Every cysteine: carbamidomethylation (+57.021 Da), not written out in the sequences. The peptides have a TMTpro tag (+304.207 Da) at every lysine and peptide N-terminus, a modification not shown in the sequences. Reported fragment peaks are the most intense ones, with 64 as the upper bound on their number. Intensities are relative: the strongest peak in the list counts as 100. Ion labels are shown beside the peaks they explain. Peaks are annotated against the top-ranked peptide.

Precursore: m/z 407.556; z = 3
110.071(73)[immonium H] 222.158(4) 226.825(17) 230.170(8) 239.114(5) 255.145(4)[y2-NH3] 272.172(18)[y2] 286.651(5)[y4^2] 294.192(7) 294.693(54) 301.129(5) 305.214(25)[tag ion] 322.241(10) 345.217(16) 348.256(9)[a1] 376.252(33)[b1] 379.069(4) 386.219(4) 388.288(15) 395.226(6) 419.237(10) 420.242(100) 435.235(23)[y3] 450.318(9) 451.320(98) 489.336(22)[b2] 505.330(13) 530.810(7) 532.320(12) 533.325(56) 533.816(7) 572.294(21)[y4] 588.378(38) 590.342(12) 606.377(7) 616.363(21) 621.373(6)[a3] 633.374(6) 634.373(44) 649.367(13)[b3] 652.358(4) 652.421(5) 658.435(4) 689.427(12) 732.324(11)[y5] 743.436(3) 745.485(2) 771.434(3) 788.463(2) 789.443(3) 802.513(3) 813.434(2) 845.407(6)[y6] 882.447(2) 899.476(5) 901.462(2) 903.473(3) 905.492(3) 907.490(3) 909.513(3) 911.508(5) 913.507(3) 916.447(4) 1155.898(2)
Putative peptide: ALCHYPR
Assignment confidence: 0.99
Explained intensity: 29%
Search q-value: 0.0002
Neutral mass: 1219.646 Da
Residues the ladder does not order: P6-R7

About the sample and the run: Cleaved with trypsin. Spectrometer: Orbitrap Fusion Lumos.